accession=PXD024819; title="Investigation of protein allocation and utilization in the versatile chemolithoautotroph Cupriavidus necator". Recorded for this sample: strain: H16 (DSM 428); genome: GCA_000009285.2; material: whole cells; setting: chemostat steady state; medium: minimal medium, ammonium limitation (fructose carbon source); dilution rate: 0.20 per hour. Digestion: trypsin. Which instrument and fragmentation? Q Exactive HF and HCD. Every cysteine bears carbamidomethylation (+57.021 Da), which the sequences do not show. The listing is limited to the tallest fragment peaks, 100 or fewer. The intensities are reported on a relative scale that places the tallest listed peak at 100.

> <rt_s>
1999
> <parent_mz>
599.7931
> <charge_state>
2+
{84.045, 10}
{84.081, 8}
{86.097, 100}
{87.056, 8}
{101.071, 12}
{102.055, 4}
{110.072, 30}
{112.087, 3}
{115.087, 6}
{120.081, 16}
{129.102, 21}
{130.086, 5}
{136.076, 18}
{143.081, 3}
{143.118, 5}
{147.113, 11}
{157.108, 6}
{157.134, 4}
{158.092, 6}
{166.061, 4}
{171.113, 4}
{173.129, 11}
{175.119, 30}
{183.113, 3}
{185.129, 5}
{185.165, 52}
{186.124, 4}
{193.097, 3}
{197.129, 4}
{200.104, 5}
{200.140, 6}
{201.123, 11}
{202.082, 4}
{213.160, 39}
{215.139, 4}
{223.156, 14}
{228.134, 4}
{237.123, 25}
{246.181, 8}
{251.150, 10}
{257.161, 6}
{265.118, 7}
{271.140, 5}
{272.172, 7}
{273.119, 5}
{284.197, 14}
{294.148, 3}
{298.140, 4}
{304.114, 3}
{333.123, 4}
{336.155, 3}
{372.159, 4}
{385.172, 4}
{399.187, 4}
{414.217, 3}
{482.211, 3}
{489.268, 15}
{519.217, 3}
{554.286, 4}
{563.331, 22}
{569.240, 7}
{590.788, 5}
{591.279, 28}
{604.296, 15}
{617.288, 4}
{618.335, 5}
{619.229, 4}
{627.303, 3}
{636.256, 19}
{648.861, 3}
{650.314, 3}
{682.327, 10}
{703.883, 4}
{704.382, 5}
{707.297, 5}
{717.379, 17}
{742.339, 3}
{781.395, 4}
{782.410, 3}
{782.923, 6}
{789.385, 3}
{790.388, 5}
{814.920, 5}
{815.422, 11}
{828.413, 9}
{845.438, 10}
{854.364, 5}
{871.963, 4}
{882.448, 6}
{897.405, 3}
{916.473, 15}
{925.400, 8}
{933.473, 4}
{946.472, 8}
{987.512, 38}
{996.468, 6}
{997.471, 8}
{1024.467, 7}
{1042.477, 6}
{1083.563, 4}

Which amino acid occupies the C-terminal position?
Residue: arginine (R).

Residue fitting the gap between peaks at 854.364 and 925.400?
The gap comes to 71.036. The residue that fits is alanine (A), residue mass 71.037.

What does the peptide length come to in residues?
It contains 10 residues.

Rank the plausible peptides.
RCGFDAFAVR
Conf.: high, 99%

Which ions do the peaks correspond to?
175.119 is y1, 563.331 is y5, 882.448 is y8, 1042.477 is y9, 636.256 is b5, 707.297 is b6, 854.364 is b7, 925.400 is b8, 1024.467 is b9, 157.108 is y1-H2O, 158.092 is y1-NH3, 257.161 is y2-NH3, 619.229 is b5-NH3, 897.405 is a8, 996.468 is a9, 590.788 is precursor-H2O^2, 591.279 is precursor-NH3^2, 112.087 is imm. R-NH3, 120.081 is imm. F
Apparently also in the isolation window: VLAAQLDGADVK, charge 2, m/z 600.34; its peaks: 147.113 is y1, 213.160 is b2, 246.181 is y2, 284.197 is b3, 489.268 is y5, 604.296 is y6, 717.379 is y7, 845.438 is y8, 916.473 is y9, 987.512 is y10